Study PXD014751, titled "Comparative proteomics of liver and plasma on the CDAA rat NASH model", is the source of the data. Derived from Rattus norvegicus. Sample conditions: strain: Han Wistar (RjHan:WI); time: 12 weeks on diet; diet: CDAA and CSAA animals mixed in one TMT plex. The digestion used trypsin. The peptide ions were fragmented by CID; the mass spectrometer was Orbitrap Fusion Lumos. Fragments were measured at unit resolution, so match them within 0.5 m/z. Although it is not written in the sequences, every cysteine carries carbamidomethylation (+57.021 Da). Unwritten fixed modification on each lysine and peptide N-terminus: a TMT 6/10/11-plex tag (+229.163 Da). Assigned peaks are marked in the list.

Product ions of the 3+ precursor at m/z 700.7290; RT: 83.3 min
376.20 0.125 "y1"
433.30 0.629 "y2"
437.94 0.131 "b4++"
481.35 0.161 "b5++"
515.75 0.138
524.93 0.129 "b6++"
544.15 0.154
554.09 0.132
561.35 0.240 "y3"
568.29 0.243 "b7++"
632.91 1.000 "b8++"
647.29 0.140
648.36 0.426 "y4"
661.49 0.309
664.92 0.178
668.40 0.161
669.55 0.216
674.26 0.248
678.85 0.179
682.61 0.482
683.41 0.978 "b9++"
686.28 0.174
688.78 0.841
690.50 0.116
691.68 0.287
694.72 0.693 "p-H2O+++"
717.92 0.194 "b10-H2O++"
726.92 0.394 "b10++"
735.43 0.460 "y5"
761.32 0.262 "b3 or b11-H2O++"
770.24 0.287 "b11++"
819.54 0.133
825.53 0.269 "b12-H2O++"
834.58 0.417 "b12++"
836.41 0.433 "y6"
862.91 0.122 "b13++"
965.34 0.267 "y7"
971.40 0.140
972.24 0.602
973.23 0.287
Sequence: KSSLSSSETSSQGK, high
Modifications: only the fixed ones
Chemical formula: C79[13C]12H157N20[15N]3O32
Mass error: -1.3 ppm
Backbone bonds with an ion: 10 of 13
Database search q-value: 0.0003
Precursor neutral mass: 2099.165 Da
Cleavage: one end was not made by the enzyme